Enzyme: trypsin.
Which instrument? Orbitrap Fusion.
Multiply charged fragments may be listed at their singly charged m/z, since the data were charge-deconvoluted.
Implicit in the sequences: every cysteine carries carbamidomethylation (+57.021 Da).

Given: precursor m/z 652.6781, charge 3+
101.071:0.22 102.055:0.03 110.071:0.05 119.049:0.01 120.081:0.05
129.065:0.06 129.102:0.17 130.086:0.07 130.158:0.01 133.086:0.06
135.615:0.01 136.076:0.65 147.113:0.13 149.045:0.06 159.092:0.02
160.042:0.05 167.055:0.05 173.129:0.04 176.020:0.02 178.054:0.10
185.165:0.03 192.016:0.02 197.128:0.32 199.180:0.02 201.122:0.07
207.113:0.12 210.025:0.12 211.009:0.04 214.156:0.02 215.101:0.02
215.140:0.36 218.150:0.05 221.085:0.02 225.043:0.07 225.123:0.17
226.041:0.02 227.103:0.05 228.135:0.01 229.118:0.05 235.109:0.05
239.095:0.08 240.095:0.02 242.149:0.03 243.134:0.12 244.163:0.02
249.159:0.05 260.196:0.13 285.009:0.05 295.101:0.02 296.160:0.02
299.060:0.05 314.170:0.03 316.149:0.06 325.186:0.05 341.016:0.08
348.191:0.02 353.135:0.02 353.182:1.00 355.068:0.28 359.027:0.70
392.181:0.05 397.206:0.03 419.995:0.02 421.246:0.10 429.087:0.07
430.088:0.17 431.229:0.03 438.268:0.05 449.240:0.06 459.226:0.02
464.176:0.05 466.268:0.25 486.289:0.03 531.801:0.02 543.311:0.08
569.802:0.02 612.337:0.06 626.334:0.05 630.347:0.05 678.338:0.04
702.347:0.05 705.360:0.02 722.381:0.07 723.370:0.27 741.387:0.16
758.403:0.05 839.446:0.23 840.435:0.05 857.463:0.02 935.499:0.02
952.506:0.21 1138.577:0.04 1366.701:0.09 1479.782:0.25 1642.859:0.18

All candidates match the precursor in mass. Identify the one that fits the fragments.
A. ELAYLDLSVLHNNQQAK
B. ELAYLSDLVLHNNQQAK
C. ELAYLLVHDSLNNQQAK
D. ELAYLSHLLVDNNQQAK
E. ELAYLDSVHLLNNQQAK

Which one? A, ELAYLDLSVLHNNQQAK. Ion matches (b and y): 13 for A, 10 for B, 9 for C, 9 for D and 10 for E.

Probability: 0.99
Explained peaks:
- y1, 147.113
- y2, 218.150
- y6, 702.347
- y8, 952.506
- y10, 1138.577
- y10++, 569.802
- y11++, 626.334
- y12, 1366.701
- y13, 1479.782
- y14, 1642.859
- y15++, 857.463
- b2, 243.134
- b3, 314.170
- y1-H2O, 129.102
- y1-NH3, 130.086
- y2-NH3, 201.122
- b2-H2O, 225.123
- b3-H2O, 296.160
- b4-H2O, 459.226
- a1, 102.055
- a2, 215.140
- int(DLS), 316.149
- int(LAY), 348.191
- int(YLD), 392.181
- imm. Q, 101.071
- imm. H, 110.071
- imm. Y, 136.076